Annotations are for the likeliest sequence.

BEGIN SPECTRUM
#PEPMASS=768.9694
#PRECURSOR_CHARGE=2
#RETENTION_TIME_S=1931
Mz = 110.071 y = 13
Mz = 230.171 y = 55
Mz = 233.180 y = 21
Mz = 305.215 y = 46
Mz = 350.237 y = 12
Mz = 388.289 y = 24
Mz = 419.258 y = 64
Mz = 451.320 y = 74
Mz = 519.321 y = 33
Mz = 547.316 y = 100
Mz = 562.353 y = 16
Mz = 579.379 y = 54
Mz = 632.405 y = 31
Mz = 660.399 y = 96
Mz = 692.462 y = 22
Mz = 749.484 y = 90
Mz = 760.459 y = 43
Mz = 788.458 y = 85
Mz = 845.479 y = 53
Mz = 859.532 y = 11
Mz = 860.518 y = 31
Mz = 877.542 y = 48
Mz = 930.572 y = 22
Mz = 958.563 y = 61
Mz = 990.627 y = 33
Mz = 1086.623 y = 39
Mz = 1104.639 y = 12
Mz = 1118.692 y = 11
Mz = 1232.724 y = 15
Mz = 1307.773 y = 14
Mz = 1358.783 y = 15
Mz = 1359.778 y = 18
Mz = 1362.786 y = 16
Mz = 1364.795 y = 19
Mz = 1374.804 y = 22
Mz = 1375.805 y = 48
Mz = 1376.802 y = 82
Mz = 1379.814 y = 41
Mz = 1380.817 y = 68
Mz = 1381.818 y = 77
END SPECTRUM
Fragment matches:
mz,ion
451.320,y1
579.379,y2
692.462,y3
749.484,y4
877.542,y5
990.627,y6
1118.692,y7
419.258,b1
547.316,b2
660.399,b3
788.458,b4
845.479,b5
958.563,b6
1086.623,b7
562.353,y2-NH3
860.518,y5-NH3
519.321,a2
632.405,a3
930.572,a6
760.459,precursor-NH3²⁺
305.215,whole tag
Top candidate: [+304.2071]-NQLQGLQK[+304.2071] 0.99
PTMs: a TMTpro tag on the N-terminus and a TMTpro tag on K8 | Explained intensity: 64% | Source protein: Condensin-2 complex subunit G2 (NCAPG2, Q86XI2) | Species: Homo sapiens | Precursor neutral mass: 1535.924 Da

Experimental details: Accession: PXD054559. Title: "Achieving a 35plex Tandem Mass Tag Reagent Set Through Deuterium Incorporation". Source organism: Homo sapiens. The proteins underwent trypsin digestion. Fragmentation technique: HCD.